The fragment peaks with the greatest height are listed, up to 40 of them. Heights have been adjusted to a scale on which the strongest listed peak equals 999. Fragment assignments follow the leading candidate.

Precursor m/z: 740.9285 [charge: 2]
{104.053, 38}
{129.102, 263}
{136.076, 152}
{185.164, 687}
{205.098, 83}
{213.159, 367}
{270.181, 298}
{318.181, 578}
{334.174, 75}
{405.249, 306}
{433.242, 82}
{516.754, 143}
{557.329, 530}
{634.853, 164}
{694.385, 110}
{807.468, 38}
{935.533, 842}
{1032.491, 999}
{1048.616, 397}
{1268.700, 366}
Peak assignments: 129.102 = y1-H2O, 136.076 = Imm-Y, 185.164 = a2, 213.159 = b2, 270.181 = b3, 334.174 = internal-GYL, 405.249 = a4, 433.242 = b4, 557.329 = y5, 634.853 = y12++, 694.385 = y6, 807.468 = y7, 935.533 = y9, 1048.616 = y10, 1268.700 = y12
Call: LVGYLGAIHPELAK
Conf.: 99%
Not ruled out: nothing close
Mods: none
Calculated mass: 1479.8449 Da
Precursor error: -1.7 ppm
Bonds covered: 7 of 13
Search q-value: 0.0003
Organism: Pseudomonas putida
Observed mass: 1479.842 Da
Residues whose order the peaks leave open: L1-V2, G6-A7, P10-K14

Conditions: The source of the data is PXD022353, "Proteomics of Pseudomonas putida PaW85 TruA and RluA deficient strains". Organism: Pseudomonas putida KT2440. Conditions of this sample: strain: PaW85 (KT2440 isogenic); material: whole cells; genotype: rluA deletion; medium: M9 glucose + casamino acids; time: mid-log phase. The protein sample was treated with trypsin for digestion. For these measurements the instrument was LTQ Orbitrap XL.